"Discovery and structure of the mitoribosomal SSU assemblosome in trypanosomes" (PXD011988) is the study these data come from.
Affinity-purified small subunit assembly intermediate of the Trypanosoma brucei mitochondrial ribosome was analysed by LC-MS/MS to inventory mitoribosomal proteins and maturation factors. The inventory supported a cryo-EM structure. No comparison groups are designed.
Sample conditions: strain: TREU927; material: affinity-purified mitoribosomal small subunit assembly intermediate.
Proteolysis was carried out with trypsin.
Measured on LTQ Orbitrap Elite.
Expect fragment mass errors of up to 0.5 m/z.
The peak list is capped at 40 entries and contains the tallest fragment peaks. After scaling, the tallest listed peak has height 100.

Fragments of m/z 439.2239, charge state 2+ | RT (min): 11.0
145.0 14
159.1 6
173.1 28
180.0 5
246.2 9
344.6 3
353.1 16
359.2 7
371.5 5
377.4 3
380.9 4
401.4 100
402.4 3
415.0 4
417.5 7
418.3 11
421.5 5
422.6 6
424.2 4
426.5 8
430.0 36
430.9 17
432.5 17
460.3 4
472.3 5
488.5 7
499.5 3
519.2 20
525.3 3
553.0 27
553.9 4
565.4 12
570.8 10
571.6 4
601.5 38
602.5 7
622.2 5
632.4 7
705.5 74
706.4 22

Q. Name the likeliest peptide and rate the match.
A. TAWTGDVK
Chance of being right: 95%
Other possibilities: none close

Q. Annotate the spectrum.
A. [(145.0, "a2"), (159.1, "imm W"), (173.1, "b2"), (246.2, "y2"), (353.1, "y6++"), (359.2, "b3"), (418.3, "y4"), (430.0, "parent-H2O++"), (460.3, "b4"), (519.2, "y5"), (632.4, "b6"), (705.5, "y6"), (706.4, "y6 isotope")]

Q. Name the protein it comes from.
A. Uncharacterized protein (Tb04.2L9.800, Q581S8), residues 281 to 288.

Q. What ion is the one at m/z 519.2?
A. The m/z 519.2 peak is y5, meaning the last 5 residues (TGDVK), charge 1+.

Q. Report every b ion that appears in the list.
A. b2, b3, b4 and b6.

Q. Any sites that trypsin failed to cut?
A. Zero.